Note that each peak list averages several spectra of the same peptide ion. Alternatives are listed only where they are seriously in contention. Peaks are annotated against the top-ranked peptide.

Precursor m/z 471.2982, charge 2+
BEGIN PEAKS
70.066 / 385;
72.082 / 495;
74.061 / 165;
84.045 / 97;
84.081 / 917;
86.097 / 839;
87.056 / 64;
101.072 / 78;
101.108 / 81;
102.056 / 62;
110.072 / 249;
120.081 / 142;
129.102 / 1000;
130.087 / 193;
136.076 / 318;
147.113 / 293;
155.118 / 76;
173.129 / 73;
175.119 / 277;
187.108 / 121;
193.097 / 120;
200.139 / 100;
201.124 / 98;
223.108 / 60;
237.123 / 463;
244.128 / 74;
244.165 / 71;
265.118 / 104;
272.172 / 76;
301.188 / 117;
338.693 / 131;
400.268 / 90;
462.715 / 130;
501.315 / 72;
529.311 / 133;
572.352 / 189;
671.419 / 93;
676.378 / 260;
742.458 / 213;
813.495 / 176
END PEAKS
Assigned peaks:
- y_1, 175.12
- y_5, 501.32
- y_6, 572.35
- y_7, 671.42
- y_8, 742.46
- y_9, 813.50
- b_2, 200.14
- a_1, 101.11
- imm(V), 72.08
- imm(K-NH3), 84.08
- imm(L/I), 86.10
Sequence: KAAVAAAIAR - 0.99
Formula: C41H76N14O11; Monoisotopic mass: 940.5818 Da; Cleavages seen: 6 of 9; Organism: Escherichia coli

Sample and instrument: Organism(s): Escherichia coli. For these spectra the fragmentation method was HCD.